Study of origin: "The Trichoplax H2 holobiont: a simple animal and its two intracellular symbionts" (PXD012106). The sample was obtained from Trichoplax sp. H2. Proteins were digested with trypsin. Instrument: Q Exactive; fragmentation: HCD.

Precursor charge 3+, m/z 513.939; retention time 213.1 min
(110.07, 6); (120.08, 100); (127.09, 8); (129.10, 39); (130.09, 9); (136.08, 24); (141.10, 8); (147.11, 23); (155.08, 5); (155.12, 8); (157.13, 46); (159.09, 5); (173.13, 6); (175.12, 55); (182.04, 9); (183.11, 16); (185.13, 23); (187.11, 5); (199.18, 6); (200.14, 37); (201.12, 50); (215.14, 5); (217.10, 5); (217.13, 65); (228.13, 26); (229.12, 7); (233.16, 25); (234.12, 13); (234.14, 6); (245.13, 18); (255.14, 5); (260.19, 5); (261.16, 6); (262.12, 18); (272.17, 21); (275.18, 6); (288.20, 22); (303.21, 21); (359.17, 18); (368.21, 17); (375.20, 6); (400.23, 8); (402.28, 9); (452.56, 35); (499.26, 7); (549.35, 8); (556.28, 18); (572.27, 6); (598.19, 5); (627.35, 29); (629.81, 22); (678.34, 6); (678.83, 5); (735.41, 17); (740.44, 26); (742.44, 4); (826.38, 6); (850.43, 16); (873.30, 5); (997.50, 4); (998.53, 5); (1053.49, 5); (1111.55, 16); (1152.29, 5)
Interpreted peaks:
- 175.12: y1
- 303.21: y2
- 402.28: y3
- 549.35: y4
- 275.18: y4²⁺
- 735.41: y6
- 368.21: y6²⁺
- 850.43: y7
- 997.50: y8
- 499.26: y8²⁺
- 1111.55: y9
- 556.28: y9²⁺
- 629.81: y10²⁺
- 678.34: y11²⁺
- 452.56: y11³⁺
- 185.13: b2
- 157.13: a2
- 359.17: internal PFN
- 120.08: immonium F
Putative peptide: IAPFNFDGEFVKR (99%)
Formula: C73H106N18O19 | Theoretical neutral mass: 1538.7882 Da | Explained intensity: 42% | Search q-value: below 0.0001 | From protein: EF-hand domain-containing protein (TRIADDRAFT_21712, B3RPL0) | Neutral mass: 1538.795 Da | Order taken from the database: I1-A2, G8-E9